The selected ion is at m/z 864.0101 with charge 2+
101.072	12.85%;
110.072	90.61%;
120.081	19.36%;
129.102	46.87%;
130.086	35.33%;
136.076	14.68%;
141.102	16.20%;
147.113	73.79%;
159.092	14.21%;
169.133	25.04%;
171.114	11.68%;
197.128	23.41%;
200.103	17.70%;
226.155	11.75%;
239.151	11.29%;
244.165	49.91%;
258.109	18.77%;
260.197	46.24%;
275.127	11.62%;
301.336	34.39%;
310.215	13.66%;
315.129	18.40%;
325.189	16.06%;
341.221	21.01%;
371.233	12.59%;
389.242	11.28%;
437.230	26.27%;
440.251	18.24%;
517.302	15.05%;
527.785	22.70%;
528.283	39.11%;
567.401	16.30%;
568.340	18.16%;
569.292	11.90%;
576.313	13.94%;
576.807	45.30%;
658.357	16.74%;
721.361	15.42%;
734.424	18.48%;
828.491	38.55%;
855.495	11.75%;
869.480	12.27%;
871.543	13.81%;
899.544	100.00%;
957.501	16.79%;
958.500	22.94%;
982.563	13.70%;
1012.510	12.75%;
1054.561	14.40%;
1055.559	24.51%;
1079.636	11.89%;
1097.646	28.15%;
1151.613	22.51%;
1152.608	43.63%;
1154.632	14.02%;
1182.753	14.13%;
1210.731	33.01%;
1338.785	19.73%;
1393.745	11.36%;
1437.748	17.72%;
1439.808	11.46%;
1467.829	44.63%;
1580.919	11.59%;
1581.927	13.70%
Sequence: VRVIVNFAPTIQEIK
P(correct): 99%
Competing matches: none close
Chemical formula: C80H135N21O21
Calculated monoisotopic mass: 1726.0141 Da
Intensity explained: 43%
Neutral mass: 1726.006 Da
Peak identities: y1 147.113, y2 260.197, y3 389.242, y4 517.302, y7 828.491, b5 567.401, b8 899.544, b10 1097.646, b11 1210.731, b12 1338.785, b13 1467.829, b13^2 734.424, b14 1580.919, y1-H2O 129.102, y1-NH3 130.086, y3-H2O 371.233, b2-NH3 239.151, b10-H2O 1079.636, precursor-NH3^2 855.495, internal PTIQ 440.251, internal PTIQE 569.292, immonium Q 101.072, immonium F 120.081, b14 M+1 1581.927

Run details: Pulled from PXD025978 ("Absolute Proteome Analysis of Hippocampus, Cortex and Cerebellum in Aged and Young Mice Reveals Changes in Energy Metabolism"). Sample organism: Mus musculus. Sample conditions: strain: C57BL/10J; extract: SDS lysate, MED FASP LysC and trypsin digest. Protease for the digest: trypsin. Fragmentation was carried out by HCD, with Q Exactive HF as the instrument.